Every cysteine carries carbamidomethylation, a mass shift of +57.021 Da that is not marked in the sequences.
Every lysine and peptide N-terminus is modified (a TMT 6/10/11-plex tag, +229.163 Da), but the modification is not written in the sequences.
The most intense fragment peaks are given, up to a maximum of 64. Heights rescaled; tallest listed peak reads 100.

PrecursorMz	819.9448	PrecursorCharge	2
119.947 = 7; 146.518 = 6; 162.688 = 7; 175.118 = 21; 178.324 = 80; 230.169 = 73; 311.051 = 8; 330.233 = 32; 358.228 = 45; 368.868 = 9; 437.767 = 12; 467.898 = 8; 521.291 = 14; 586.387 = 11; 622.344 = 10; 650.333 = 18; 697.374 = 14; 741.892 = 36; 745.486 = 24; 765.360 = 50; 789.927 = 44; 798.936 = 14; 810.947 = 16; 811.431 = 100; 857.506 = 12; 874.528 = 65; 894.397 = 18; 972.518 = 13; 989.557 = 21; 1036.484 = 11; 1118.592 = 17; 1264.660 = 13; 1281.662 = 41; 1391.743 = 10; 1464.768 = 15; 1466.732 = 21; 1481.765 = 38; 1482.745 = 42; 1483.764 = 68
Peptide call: QYEDEAAKAR (0.99)
Mods: only the fixed ones; Elemental formula: C65[13C]8H117N17[15N]2O23; Monoisotopic mass: 1637.8779 Da; Explained intensity: 60%; Cleavages seen: 8 of 9; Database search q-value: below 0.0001; Protein match: Periplakin (PPL, O60437); Protein positions: 1136-1145; Observed mass: 1637.875 Da; Stretches of unproven order: none
Identified fragments:
119.947 = 7 ?; 146.518 = 6 ?; 162.688 = 7 ?; 175.118 = 21 y1; 178.324 = 80 ?; 230.169 = 73 whole tag; 311.051 = 8 ?; 330.233 = 32 a1; 358.228 = 45 b1; 368.868 = 9 ?; 437.767 = 12 y6^2+; 467.898 = 8 ?; 521.291 = 14 b2; 586.387 = 11 y3-NH3; 622.344 = 10 a3; 650.333 = 18 b3; 697.374 = 14 b8^2+; 741.892 = 36 ?; 745.486 = 24 y5; 765.360 = 50 b4; 789.927 = 44 ?; 798.936 = 14 ?; 810.947 = 16 parent-H2O^2+; 811.431 = 100 parent-NH3^2+; 857.506 = 12 y6-NH3; 874.528 = 65 y6; 894.397 = 18 b5; 972.518 = 13 ?; 989.557 = 21 y7; 1036.484 = 11 b7; 1118.592 = 17 y8; 1264.660 = 13 ?; 1281.662 = 41 y9; 1391.743 = 10 ?; 1464.768 = 15 b9; 1466.732 = 21 ?; 1481.765 = 38 ?; 1482.745 = 42 ?; 1483.764 = 68 ?

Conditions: The sample under study is from Homo sapiens. Sample details: material: cultured cells. Digestion of the proteins employed trypsin. Fragmentation: HCD; instrument: Orbitrap Fusion Lumos.